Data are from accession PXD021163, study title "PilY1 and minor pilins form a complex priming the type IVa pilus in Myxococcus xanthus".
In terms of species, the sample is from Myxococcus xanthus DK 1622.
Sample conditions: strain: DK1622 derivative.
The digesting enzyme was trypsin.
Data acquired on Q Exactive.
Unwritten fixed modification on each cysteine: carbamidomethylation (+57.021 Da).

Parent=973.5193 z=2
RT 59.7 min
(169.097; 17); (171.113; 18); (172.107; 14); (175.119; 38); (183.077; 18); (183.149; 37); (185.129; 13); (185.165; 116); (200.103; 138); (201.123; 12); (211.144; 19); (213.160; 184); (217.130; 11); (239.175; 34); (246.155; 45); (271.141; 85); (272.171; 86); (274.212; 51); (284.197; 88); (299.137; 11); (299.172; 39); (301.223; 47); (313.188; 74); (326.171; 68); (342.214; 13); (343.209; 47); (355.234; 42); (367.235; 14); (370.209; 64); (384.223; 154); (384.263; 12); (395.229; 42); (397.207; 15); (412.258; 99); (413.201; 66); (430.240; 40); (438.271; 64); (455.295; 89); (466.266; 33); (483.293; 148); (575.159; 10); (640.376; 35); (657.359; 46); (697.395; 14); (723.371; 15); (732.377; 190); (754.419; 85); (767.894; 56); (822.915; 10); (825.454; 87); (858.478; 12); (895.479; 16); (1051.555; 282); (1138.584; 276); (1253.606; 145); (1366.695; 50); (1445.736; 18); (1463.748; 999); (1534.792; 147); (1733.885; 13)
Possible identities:
1. VLAQAPLDSPEAGGPLSAPR [99%]
Mods: none; Elemental formula: C85H140N24O28; Theoretical neutral mass: 1945.0269 Da; Matched intensity: 89%; Bond coverage: 16 of 19; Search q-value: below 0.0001; Measured neutral mass: 1945.024 Da; Order not fixed by the main ion series: V1-L2, P10-E11, P15-L16
Peak labels:
(169.097; 17) internal-AP; (171.113; 18) ?; (172.107; 14) internal-AQ-CO; (175.119; 38) y1+; (183.077; 18) ?; (183.149; 37) internal-PL-CO; (185.129; 13) internal-LA; (185.165; 116) a2+; (200.103; 138) internal-AQ; (201.123; 12) internal-LS; (211.144; 19) internal-PL; (213.160; 184) b2+; (217.130; 11) ?; (239.175; 34) ?; (246.155; 45) ?; (271.141; 85) internal-AQA; (272.171; 86) y2+; (274.212; 51) ?; (284.197; 88) b3+; (299.137; 11) ?; (299.172; 39) ?; (301.223; 47) ?; (313.188; 74) internal-LAQ; (326.171; 68) internal-PLD; (342.214; 13) ?; (343.209; 47) y3+; (355.234; 42) ?; (367.235; 14) ?; (370.209; 64) ?; (384.223; 154) internal-LAQA; (384.263; 12) a4+; (395.229; 42) b4-NH3+; (397.207; 15) internal-APLD; (412.258; 99) b4+; (413.201; 66) internal-PLDS; (430.240; 40) y4+; (438.271; 64) ?; (455.295; 89) a5+; (466.266; 33) b5-NH3+; (483.293; 148) b5+; (575.159; 10) ?; (640.376; 35) y6+; (657.359; 46) ?; (697.395; 14) y7+; (723.371; 15) y15-H2O++; (732.377; 190) y15++; (754.419; 85) y8+; (767.894; 56) y16++; (822.915; 10) y17-H2O++; (825.454; 87) y9+; (858.478; 12) ?; (895.479; 16) b9+; (1051.555; 282) y11+; (1138.584; 276) y12+; (1253.606; 145) y13+; (1366.695; 50) y14+; (1445.736; 18) y15-H2O+; (1463.748; 999) y15+; (1534.792; 147) y16+; (1733.885; 13) y18+